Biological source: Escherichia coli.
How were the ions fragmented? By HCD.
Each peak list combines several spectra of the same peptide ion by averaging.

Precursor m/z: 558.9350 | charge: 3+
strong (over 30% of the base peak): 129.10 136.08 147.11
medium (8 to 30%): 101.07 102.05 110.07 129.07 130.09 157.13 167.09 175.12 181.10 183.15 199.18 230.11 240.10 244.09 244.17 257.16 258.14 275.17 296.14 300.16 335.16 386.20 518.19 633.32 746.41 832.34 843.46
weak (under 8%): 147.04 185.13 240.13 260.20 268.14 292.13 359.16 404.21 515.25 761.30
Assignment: YQQHGM(+15.99)APLTQEQK, confident
Modifications: oxidation on M6
Calculated mass: 1673.7832 Da
Intensity explained: 64%
Protein: Cell division protein FtsZ (ftsZ, P0A9A6)
Residues: 339-352
Assigned peaks: Imm-Q (101.07), Imm-E (102.05), Imm-H (110.07), y1-H2O (129.10), y1-NH3 (130.09), Imm-Y (136.08), y1 (147.11), int(TQ) (230.11), y2-H2O (257.16), y2-NH3 (258.14), y2 (275.17), b2 (292.13), int(TQE) (359.16), y3-H2O (386.20), y3 (404.21), y4-NH3 (515.25), y5 (633.32), y6 (746.41), b6 (761.30), b7 (832.34), y7 (843.46)